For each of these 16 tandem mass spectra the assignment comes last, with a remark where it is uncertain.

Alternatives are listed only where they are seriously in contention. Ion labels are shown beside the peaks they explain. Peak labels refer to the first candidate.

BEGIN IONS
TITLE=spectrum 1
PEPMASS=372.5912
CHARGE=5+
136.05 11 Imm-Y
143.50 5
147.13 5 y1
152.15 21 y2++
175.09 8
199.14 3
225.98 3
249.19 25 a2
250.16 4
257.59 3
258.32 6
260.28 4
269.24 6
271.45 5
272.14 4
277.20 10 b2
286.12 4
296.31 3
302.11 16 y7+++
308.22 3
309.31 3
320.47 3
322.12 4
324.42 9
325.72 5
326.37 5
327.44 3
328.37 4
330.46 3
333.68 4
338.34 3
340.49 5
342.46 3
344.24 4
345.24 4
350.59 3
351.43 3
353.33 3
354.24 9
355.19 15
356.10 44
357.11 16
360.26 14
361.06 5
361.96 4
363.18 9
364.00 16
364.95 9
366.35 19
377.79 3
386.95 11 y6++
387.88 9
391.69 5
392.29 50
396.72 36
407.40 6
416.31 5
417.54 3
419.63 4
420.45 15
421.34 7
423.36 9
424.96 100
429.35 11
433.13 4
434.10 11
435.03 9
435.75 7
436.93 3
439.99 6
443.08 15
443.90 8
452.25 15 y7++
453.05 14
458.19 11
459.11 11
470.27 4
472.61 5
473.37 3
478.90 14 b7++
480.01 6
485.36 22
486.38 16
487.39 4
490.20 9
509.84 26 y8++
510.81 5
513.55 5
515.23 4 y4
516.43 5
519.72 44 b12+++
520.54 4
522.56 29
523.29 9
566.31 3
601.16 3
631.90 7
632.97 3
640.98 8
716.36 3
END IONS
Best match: YLQHWLDMEKPDRK (confidence 95%)
Backbone bonds with an ion: 7 of 13; Order not fixed by the main ion series: Y1-L2, Q3-L6, E9-K10, P11-D12

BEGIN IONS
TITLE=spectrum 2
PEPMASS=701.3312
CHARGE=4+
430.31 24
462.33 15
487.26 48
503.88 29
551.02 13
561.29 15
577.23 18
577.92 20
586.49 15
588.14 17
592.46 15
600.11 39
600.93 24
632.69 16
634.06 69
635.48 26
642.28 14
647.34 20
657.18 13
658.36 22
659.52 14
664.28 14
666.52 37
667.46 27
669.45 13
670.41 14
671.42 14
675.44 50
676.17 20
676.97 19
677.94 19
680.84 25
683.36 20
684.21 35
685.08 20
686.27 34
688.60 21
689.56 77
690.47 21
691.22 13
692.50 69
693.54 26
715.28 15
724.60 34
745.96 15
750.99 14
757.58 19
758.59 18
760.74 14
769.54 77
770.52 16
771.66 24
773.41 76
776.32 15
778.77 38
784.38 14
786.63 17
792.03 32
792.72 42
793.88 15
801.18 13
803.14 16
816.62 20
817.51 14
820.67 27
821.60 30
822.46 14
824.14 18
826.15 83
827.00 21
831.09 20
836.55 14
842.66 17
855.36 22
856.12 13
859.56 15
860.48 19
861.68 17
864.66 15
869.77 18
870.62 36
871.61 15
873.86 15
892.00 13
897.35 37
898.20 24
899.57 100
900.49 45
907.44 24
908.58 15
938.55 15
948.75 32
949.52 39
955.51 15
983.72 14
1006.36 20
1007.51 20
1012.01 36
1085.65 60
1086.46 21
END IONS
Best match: unassigned

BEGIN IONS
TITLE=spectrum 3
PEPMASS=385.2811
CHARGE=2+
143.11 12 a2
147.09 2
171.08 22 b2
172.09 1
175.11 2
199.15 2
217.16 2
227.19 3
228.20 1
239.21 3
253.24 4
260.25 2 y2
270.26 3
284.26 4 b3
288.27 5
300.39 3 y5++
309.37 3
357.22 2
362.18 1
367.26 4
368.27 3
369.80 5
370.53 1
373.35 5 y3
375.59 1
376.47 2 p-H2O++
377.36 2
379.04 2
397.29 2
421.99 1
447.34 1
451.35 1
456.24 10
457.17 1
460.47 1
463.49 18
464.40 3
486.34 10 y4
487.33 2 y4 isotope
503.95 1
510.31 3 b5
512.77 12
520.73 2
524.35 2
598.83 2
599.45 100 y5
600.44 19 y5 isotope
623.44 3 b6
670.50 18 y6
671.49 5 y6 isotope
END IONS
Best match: VALILIK (confidence 90%)
Backbone bonds with an ion: 6 of 6; Order not fixed by the main ion series: none

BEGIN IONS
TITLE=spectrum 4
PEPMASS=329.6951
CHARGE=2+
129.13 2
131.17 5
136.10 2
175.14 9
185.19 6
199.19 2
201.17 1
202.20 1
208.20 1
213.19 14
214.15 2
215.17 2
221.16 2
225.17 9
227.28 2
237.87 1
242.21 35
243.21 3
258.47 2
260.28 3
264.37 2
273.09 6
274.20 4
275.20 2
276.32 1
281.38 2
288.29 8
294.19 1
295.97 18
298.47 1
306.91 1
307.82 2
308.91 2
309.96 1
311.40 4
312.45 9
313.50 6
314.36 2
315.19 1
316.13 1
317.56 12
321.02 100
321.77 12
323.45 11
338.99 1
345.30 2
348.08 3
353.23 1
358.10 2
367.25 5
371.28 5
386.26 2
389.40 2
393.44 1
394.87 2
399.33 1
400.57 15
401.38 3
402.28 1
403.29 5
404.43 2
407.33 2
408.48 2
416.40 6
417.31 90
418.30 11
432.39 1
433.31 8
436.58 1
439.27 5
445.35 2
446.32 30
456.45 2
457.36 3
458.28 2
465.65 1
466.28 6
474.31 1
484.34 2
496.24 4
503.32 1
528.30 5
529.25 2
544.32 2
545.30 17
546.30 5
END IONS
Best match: unknown

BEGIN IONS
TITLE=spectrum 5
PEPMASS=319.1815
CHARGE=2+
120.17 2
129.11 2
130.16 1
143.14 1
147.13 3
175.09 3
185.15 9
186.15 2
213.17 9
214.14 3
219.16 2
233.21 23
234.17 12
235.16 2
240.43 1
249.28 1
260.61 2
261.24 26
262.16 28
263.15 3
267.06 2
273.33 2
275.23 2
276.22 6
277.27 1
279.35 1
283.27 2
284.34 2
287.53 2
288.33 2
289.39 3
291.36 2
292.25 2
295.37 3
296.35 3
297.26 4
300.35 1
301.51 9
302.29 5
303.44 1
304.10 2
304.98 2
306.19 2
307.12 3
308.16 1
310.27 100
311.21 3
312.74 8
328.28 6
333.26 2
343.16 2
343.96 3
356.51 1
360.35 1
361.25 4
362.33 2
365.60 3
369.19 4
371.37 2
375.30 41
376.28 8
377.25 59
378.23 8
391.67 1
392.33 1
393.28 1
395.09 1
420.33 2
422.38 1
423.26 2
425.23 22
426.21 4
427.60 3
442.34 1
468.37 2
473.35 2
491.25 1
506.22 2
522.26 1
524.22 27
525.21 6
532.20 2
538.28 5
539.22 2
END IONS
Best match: unidentified

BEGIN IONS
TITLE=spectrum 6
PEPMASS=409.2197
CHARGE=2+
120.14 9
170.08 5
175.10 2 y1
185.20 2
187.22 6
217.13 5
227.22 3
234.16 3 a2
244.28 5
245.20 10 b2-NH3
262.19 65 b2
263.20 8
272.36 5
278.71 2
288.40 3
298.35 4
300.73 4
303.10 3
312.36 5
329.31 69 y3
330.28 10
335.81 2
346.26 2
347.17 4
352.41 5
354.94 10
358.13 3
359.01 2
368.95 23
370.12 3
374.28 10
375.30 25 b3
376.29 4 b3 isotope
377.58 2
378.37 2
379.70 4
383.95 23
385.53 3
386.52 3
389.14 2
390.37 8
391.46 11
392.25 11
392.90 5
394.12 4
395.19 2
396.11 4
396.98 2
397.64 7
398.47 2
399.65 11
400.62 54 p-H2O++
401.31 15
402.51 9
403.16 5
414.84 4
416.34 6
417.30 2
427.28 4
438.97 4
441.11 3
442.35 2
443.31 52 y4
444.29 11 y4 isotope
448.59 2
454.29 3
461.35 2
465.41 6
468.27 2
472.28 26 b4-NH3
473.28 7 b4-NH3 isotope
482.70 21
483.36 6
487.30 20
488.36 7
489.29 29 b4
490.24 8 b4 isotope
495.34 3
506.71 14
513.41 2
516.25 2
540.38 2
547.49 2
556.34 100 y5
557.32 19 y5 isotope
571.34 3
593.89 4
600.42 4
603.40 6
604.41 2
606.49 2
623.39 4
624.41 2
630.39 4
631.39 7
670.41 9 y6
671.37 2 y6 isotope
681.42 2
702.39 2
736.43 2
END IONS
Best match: FNLNPGR (confidence 75%); alternatively something else (confidence 25%)

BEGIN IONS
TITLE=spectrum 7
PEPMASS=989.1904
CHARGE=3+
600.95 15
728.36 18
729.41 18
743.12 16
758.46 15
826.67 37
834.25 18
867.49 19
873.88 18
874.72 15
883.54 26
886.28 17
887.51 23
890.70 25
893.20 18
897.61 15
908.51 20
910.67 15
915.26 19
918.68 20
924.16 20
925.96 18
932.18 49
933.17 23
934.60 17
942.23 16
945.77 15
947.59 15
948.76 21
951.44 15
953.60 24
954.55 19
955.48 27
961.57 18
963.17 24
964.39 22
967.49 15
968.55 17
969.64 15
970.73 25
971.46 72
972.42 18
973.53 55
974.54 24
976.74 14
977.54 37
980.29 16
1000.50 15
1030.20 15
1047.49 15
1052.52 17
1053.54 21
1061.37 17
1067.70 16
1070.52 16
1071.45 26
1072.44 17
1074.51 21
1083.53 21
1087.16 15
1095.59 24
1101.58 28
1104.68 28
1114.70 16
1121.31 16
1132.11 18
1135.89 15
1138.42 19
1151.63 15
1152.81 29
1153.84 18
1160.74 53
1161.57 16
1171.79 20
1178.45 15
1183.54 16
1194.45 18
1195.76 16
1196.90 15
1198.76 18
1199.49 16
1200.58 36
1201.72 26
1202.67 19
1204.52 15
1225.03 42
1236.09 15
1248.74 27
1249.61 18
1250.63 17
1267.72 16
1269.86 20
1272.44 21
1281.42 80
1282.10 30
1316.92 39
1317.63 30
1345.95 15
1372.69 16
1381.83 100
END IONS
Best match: unknown

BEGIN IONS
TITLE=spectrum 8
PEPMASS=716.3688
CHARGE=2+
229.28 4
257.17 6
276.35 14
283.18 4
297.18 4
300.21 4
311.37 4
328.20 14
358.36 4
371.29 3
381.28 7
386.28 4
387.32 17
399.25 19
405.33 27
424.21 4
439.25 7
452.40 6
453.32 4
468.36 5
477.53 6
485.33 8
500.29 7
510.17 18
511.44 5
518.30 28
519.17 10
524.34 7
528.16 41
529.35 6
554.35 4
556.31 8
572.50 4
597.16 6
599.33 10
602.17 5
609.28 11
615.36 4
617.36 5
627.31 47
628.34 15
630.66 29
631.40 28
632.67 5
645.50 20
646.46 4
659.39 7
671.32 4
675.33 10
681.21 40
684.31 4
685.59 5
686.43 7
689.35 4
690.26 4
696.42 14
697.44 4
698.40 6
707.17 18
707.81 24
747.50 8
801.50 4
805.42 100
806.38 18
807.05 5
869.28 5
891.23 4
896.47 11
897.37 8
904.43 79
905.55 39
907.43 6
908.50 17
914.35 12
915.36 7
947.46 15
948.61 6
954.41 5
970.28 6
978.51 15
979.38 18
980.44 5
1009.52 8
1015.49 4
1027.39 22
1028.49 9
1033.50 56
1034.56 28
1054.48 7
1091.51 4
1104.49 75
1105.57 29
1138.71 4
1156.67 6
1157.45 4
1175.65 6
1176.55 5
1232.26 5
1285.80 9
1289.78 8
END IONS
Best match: none found

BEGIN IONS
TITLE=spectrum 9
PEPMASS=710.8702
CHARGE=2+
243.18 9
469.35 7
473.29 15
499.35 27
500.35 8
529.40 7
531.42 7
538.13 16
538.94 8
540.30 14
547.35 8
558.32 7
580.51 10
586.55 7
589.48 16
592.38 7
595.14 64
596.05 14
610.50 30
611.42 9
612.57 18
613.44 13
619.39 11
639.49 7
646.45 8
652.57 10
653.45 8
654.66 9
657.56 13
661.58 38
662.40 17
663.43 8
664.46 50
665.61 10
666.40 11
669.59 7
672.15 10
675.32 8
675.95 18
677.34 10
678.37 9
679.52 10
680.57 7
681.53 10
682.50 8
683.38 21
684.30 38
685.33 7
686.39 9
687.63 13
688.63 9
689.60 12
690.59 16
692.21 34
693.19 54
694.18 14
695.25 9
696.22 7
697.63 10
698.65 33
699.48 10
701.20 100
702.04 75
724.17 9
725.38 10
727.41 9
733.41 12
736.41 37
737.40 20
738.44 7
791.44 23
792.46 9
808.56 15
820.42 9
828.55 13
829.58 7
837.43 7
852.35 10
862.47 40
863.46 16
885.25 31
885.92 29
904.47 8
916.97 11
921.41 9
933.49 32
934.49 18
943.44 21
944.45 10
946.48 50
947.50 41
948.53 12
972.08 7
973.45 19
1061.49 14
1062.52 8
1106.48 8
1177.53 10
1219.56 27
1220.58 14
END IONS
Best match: unknown

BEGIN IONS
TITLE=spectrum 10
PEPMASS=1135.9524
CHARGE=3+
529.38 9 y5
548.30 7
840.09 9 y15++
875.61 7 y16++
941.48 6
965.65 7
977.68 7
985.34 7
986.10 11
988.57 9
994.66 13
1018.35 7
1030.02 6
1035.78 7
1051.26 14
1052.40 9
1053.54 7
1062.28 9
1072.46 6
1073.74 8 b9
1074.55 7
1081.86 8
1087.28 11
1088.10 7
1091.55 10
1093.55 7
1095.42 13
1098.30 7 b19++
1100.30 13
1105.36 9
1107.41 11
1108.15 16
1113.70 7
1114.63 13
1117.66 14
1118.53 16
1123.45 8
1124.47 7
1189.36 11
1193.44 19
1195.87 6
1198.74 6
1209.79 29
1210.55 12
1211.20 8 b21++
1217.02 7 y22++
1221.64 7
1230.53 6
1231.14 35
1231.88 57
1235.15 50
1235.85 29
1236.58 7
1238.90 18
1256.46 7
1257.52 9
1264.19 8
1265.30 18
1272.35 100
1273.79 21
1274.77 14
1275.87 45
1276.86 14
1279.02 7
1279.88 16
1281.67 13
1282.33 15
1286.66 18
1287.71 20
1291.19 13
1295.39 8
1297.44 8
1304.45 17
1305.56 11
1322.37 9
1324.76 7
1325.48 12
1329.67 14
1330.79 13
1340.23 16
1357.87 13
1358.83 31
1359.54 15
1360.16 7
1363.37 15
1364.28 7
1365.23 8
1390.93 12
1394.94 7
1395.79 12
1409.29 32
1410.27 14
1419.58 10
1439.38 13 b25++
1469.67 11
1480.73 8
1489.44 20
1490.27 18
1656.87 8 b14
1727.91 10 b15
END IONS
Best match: ELLQFEVDVEQNVLAPLQEILDVEIPAITK (confidence 50%); alternatively something else (confidence 50%)

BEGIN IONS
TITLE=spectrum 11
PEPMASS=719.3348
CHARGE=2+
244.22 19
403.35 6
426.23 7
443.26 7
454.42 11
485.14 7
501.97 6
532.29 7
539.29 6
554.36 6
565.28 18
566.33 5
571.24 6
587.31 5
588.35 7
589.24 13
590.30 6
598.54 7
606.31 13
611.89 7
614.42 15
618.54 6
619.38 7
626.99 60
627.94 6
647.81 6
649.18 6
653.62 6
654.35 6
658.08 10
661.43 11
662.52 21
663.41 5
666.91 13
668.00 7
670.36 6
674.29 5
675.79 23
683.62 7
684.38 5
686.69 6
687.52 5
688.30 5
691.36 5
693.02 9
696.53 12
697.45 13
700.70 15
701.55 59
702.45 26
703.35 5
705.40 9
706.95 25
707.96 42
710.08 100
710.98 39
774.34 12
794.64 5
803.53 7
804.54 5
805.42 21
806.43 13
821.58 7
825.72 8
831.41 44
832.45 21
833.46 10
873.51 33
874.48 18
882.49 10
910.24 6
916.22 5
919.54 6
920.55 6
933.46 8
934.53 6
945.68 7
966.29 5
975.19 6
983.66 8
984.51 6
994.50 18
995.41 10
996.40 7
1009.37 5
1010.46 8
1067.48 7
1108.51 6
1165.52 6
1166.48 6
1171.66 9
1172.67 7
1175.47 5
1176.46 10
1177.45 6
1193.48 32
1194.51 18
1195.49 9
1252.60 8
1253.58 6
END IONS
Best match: none found

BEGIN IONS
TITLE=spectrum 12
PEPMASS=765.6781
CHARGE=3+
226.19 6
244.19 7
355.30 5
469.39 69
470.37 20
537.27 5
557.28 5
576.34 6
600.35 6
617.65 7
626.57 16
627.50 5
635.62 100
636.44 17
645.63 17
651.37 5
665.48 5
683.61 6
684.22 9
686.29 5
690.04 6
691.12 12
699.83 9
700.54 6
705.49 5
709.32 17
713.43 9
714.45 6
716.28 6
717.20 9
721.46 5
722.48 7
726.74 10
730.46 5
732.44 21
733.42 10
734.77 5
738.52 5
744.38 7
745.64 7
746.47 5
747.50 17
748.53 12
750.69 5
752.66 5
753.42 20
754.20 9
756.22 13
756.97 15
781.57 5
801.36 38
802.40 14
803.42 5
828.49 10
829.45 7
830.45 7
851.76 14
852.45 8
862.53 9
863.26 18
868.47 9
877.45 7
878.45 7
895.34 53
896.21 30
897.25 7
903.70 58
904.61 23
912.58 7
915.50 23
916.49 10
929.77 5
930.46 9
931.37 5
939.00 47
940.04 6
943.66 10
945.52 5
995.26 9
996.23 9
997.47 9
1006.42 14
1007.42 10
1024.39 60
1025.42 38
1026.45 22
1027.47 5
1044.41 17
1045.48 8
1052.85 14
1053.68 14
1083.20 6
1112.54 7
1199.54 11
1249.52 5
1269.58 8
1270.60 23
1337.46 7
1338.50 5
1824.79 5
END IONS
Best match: no reliable match

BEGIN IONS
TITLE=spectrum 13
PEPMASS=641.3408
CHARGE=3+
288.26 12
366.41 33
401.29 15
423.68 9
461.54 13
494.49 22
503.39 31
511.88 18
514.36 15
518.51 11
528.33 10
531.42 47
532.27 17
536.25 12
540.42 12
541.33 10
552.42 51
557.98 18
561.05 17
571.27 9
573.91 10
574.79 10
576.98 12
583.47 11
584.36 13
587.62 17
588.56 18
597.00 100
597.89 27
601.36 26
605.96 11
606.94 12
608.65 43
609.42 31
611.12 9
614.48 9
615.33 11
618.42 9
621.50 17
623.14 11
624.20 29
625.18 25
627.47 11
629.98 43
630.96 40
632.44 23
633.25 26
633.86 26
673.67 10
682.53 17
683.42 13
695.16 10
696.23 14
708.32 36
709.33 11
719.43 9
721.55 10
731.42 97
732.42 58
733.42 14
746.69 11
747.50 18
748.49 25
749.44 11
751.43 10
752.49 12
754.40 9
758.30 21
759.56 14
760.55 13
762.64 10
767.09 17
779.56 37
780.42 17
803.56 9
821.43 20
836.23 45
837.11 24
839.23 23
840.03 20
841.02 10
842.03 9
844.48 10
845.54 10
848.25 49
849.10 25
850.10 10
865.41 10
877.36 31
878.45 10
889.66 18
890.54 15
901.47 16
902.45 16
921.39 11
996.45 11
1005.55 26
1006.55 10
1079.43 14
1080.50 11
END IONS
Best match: no confident match

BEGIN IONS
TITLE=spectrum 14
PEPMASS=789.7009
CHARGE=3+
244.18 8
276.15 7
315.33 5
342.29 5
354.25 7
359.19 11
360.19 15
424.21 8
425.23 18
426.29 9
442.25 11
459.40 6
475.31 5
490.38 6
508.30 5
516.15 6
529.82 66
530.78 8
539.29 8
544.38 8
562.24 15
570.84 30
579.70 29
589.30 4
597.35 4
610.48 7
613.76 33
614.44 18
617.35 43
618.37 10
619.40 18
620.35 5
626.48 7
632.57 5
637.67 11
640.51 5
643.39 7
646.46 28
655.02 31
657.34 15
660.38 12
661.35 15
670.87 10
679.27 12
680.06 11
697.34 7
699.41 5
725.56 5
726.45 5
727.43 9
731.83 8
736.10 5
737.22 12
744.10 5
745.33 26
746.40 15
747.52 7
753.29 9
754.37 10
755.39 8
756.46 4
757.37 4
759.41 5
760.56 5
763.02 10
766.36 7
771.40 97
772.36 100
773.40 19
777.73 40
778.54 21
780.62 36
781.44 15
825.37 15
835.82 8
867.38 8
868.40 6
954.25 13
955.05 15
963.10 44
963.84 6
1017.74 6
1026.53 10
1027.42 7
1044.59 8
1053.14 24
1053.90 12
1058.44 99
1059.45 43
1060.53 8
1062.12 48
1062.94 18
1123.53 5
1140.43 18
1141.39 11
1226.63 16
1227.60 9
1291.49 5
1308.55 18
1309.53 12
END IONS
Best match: unassigned

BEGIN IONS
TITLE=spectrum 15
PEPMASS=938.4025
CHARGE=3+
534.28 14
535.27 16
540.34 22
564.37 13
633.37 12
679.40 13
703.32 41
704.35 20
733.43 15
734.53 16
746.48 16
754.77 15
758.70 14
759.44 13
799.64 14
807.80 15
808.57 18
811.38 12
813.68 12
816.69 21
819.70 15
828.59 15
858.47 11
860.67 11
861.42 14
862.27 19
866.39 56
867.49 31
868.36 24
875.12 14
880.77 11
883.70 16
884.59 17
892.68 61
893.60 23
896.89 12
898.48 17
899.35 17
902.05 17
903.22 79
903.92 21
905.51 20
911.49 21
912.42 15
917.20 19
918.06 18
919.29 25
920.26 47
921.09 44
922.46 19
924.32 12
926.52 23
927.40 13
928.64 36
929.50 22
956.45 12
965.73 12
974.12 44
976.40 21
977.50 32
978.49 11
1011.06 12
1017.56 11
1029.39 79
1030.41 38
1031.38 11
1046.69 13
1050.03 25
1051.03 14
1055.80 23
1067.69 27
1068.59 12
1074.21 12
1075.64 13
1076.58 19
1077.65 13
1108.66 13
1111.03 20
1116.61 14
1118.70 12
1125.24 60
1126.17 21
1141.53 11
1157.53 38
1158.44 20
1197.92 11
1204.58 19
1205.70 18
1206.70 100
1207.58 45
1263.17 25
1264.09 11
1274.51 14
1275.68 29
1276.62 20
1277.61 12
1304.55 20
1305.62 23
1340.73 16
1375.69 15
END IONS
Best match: not identified

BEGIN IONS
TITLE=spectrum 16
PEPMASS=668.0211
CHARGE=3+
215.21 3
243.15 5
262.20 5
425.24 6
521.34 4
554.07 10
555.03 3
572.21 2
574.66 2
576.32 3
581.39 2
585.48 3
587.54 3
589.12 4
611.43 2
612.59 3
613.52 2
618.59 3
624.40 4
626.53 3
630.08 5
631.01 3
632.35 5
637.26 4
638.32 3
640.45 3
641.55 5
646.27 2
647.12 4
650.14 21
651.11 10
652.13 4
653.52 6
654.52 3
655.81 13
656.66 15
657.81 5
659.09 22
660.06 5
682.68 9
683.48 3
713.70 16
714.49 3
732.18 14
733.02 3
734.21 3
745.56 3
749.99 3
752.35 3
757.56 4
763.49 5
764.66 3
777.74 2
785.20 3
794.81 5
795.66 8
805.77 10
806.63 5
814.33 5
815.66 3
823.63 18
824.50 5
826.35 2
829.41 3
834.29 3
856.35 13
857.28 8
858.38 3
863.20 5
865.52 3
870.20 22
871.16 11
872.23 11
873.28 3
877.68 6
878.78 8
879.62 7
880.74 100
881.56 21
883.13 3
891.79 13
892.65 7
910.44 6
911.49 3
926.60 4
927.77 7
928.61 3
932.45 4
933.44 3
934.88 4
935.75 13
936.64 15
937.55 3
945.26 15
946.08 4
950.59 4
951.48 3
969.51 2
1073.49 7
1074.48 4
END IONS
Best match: not identified

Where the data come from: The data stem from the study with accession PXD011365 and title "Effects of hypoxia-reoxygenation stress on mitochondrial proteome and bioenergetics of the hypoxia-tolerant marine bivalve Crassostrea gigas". Species of origin: Magallana gigas. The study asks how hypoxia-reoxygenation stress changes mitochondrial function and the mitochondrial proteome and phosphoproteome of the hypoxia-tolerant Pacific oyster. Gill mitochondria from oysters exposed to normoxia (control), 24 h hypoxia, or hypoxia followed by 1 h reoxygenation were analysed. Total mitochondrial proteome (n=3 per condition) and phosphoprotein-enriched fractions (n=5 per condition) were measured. Cleaved with trypsin. MS2 resolution: low (0.5 m/z tolerance).